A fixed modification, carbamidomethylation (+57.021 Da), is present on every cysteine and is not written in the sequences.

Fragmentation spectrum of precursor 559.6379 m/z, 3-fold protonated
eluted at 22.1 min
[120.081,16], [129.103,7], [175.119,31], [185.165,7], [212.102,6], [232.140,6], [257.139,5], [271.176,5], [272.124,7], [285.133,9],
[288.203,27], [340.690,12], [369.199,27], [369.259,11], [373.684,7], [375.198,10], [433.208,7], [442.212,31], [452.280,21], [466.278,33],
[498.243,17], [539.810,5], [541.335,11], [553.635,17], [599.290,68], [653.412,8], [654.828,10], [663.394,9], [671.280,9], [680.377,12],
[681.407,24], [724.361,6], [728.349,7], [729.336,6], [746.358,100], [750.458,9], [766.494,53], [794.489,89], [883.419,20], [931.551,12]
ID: VLRPGGTLHFTEHGR, 0.99
Elemental formula: C74H117N25O20
Calculated mass: 1675.8907 Da
Precursor mass error: +0.7 ppm
Matched intensity: 83%
Bonds covered: 9 of 14
From protein: Methyltransferase type 11 domain-containing protein (FRAAL0865, Q0RSD1)
Protein positions: 124-138
Organism: Frankia alni
Neutral mass: 1675.892 Da
Order not shown by the fragments: V1-R3, P4-T7
Peak labels: 175.119 [y(1)] | 232.140 [y(2)] | 369.199 [y(3)] | 498.243 [y(4)] | 599.290 [y(5)] | 746.358 [y(6)] | 373.684 [y(6)^2] | 883.419 [y(7)] | 442.212 [y(7)^2] | 654.828 [y(12)^2] | 369.259 [b(3)] | 681.407 [b(7)] | 794.489 [b(8)] | 931.551 [b(9)] | 466.278 [b(9)^2] | 539.810 [b(10)^2] | 728.349 [y(6)-18] | 729.336 [y(6)-17] | 433.208 [y(7)-18^2] | 724.361 [y(13)-17^2] | 663.394 [b(7)-18] | 185.165 [a(2)] | 653.412 [a(7)] | 766.494 [a(8)] | 553.635 [prec-18^3] | 212.102 [int(PGG)] | 257.139 [int(HF-28)] | 285.133 [int(HF)] | 120.081 [immonium F]

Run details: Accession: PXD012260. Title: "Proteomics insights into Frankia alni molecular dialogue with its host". The sample was obtained from Frankia alni ACN14a. Protease for the digest: trypsin. Data acquired on Q Exactive.